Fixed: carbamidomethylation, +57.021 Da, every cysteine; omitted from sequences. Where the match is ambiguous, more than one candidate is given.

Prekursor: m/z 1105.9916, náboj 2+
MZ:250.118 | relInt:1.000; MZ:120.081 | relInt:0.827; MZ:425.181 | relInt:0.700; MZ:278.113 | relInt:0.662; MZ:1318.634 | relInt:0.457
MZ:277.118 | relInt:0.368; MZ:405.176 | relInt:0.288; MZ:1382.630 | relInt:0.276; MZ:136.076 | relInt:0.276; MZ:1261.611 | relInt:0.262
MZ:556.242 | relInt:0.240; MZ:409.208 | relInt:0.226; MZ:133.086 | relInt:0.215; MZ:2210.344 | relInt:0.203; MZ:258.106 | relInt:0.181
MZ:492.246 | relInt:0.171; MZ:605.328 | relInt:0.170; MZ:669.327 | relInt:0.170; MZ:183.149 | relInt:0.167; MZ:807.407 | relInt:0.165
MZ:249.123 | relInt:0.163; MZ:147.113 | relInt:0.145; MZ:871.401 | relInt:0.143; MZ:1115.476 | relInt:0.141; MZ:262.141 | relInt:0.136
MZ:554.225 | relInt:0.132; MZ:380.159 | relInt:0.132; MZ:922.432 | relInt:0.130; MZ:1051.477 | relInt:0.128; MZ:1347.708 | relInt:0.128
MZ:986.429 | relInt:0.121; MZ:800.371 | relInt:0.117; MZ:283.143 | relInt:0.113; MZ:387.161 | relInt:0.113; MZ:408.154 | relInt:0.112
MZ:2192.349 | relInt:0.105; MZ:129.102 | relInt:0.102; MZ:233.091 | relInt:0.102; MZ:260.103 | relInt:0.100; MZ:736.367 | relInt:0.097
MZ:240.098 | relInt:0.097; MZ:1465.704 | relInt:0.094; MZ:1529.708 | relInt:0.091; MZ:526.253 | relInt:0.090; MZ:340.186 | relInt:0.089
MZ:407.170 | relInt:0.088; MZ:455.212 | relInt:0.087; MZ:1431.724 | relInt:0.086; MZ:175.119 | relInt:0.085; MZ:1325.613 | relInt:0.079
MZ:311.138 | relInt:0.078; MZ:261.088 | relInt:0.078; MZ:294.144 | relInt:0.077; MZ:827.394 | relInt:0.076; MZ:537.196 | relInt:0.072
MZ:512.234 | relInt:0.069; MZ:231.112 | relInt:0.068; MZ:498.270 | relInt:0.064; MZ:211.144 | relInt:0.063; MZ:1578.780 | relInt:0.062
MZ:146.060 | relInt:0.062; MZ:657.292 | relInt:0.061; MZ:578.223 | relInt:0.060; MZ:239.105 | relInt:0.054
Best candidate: NYFEQFGPIEDAMLM(+15.99)FDK (0.99)
Monoisotopic mass: 2209.9700 Da
Intensity explained: 84%
Cleavages seen: 15 of 17
Measured neutral mass: 2209.969 Da
Assigned peaks:
MZ:250.118 | relInt:1.000 | label:a(2); MZ:120.081 | relInt:0.827 | label:imm(F); MZ:425.181 | relInt:0.700 | label:b(3); MZ:278.113 | relInt:0.662 | label:b(2); MZ:1318.634 | relInt:0.457 | label:y(12)-CH4SO
MZ:277.118 | relInt:0.368 | label:internal-FE; MZ:405.176 | relInt:0.288 | label:internal-FEQ; MZ:1382.630 | relInt:0.276 | label:y(12); MZ:136.076 | relInt:0.276 | label:imm(Y); MZ:1261.611 | relInt:0.262 | label:y(11)-CH4SO
MZ:556.242 | relInt:0.240 | label:y(4); MZ:409.208 | relInt:0.226 | label:y(3); MZ:133.086 | relInt:0.215 | label:?; MZ:2210.344 | relInt:0.203 | label:?; MZ:258.106 | relInt:0.181 | label:internal-EQ
MZ:492.246 | relInt:0.171 | label:y(4)-CH4SO; MZ:605.328 | relInt:0.170 | label:y(5)-CH4SO; MZ:669.327 | relInt:0.170 | label:y(5); MZ:183.149 | relInt:0.167 | label:internal-PI-CO; MZ:807.407 | relInt:0.165 | label:y(7)-CH4SO
MZ:249.123 | relInt:0.163 | label:internal-FE-CO; MZ:147.113 | relInt:0.145 | label:y(1); MZ:871.401 | relInt:0.143 | label:y(7); MZ:1115.476 | relInt:0.141 | label:y(9); MZ:262.141 | relInt:0.136 | label:y(2)
MZ:554.225 | relInt:0.132 | label:b(4); MZ:380.159 | relInt:0.132 | label:?; MZ:922.432 | relInt:0.130 | label:y(8)-CH4SO; MZ:1051.477 | relInt:0.128 | label:y(9)-CH4SO; MZ:1347.708 | relInt:0.128 | label:?
MZ:986.429 | relInt:0.121 | label:y(8); MZ:800.371 | relInt:0.117 | label:y(6); MZ:283.143 | relInt:0.113 | label:internal-YF-CO; MZ:387.161 | relInt:0.113 | label:?; MZ:408.154 | relInt:0.112 | label:b(3)-NH3
MZ:2192.349 | relInt:0.105 | label:?; MZ:129.102 | relInt:0.102 | label:y(1)-H2O; MZ:233.091 | relInt:0.102 | label:?; MZ:260.103 | relInt:0.100 | label:b(2)-H2O; MZ:736.367 | relInt:0.097 | label:y(6)-CH4SO
MZ:240.098 | relInt:0.097 | label:internal-EQ-H2O; MZ:1465.704 | relInt:0.094 | label:y(13)-CH4SO; MZ:1529.708 | relInt:0.091 | label:y(13); MZ:526.253 | relInt:0.090 | label:internal-PIEDA; MZ:340.186 | relInt:0.089 | label:internal-PIE
MZ:407.170 | relInt:0.088 | label:b(3)-H2O; MZ:455.212 | relInt:0.087 | label:internal-PIED; MZ:1431.724 | relInt:0.086 | label:?; MZ:175.119 | relInt:0.085 | label:?; MZ:1325.613 | relInt:0.079 | label:y(11)
MZ:311.138 | relInt:0.078 | label:internal-YF; MZ:261.088 | relInt:0.078 | label:b(2)-NH3; MZ:294.144 | relInt:0.077 | label:?; MZ:827.394 | relInt:0.076 | label:?; MZ:537.196 | relInt:0.072 | label:b(4)-NH3
MZ:512.234 | relInt:0.069 | label:?; MZ:231.112 | relInt:0.068 | label:?; MZ:498.270 | relInt:0.064 | label:?; MZ:211.144 | relInt:0.063 | label:internal-PI; MZ:1578.780 | relInt:0.062 | label:?
MZ:146.060 | relInt:0.062 | label:?; MZ:657.292 | relInt:0.061 | label:internal-PIEDAM; MZ:578.223 | relInt:0.060 | label:?; MZ:239.105 | relInt:0.054 | label:?

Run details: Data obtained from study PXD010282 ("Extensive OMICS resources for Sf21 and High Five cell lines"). The study covers Spodoptera frugiperda and Trichoplusia ni. Sample conditions: strain: Sf21; material: cells; extract: tryptic peptides, high pH reversed-phase prefractionated; method: MaxQuant Andromeda peak list, HCD FTMS. The protease used was trypsin. Charge deconvolution was applied to those fragments whose charge was readable.